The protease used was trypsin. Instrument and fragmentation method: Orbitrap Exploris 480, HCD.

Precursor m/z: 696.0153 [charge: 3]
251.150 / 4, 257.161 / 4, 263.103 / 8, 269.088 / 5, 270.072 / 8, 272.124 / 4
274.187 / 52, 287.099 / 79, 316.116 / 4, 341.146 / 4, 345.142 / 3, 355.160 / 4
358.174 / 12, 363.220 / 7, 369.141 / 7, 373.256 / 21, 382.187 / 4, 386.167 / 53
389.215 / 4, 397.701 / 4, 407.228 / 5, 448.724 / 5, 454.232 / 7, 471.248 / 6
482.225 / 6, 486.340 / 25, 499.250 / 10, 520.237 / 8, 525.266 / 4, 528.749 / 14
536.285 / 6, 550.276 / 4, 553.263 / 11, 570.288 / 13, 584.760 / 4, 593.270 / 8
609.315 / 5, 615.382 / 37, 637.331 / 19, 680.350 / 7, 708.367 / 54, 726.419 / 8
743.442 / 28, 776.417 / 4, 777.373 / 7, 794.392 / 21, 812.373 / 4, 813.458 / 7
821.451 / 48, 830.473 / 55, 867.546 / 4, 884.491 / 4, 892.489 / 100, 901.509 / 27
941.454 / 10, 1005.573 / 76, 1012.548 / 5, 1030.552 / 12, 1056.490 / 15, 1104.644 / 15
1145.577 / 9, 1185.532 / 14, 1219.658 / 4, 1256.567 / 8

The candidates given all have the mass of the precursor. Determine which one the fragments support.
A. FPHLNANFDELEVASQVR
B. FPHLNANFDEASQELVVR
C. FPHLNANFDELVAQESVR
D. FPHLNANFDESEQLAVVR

(B)
Matched b and y ions stand at 14 for A, 20 for B, 14 for C and 15 for D.

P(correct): 99%
Peak annotations: {"y2": 274.187, "y3": 373.256, "y4": 486.340, "y5": 615.382, "y6": 743.442, "y7": 830.473, "y8": 901.509, "y9": 1030.552, "y10": 1145.577, "b3": 382.187, "b5": 609.315, "b6": 680.350, "b7": 794.392, "b7²⁺": 397.701, "b8": 941.454, "b9": 1056.490, "b9²⁺": 528.749, "b10": 1185.532, "b10²⁺": 593.270, "b11": 1256.567, "y2-NH3": 257.161, "y6-NH3": 726.419, "y6-H2O²⁺": 363.220, "y7-NH3²⁺": 407.228, "y8-NH3": 884.491, "y9-H2O": 1012.548, "b7-NH3": 777.373, "b9-NH3²⁺": 520.237, "b10-NH3²⁺": 584.760, "int. HL": 251.150, "int. FD": 263.103, "int. DEA": 316.116, "int. SQE": 345.142}
Probably co-isolated: NGDVIAIATFDVR [z=2] - b3 287.099, b4 386.167, y3 389.215, b5 499.250, y4 536.285, b6 570.288, y5 637.331, y6 708.367, y7 821.451, y8 892.489, y9 1005.573, y10 1104.644